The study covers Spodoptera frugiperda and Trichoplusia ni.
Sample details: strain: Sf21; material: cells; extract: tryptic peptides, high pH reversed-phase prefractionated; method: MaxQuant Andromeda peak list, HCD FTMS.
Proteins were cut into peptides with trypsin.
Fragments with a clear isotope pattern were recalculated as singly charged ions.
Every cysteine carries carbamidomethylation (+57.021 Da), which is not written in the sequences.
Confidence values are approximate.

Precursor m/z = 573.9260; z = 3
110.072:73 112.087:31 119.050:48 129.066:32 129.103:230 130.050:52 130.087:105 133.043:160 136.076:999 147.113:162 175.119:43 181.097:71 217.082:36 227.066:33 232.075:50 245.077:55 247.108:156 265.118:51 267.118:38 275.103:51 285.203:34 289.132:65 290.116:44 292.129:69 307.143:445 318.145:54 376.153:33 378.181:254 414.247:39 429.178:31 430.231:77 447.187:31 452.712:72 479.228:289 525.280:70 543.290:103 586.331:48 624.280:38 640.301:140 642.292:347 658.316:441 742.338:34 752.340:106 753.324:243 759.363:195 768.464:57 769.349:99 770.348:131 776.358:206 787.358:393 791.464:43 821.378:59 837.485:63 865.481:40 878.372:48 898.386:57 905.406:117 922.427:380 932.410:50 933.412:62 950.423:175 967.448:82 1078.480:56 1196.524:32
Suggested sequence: RKEEDEYQYTACK (confidence 99%)
PTMs: only the fixed ones; Monoisotopic mass: 1718.7570 Da; Precursor error: -0.5 ppm; Share of listed intensity explained: 80%; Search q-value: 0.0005; Order not shown by the fragments: R1-K2
Fragment ions: imm Y 136.076, y2 307.143, b5 658.316, b6 787.358, a7 922.427, y5 642.292, y4 479.228, y3 378.181, y6-NH3 753.324, y1-H2O 129.103, a6 759.363, b7 950.423, y1 147.113, imm C(cam) 133.043, internal YT-H2O 247.108, b5-H2O 640.301, y6 770.348, y6-H2O 752.340, y1-NH3 130.087, b4 543.290, b6-H2O 769.349, b4-H2O 525.280, internal YQ 292.129, y2-H2O 289.132, y7 933.412, b8 1078.480, internal ED 245.077, internal YT 265.118, internal AC 232.075, b7-H2O 932.410, y2-NH3 290.116, b3 414.247, y5-H2O 624.280, internal ED-CO 217.082, b2 285.203, internal ED-H2O 227.066, imm R-NH3 112.087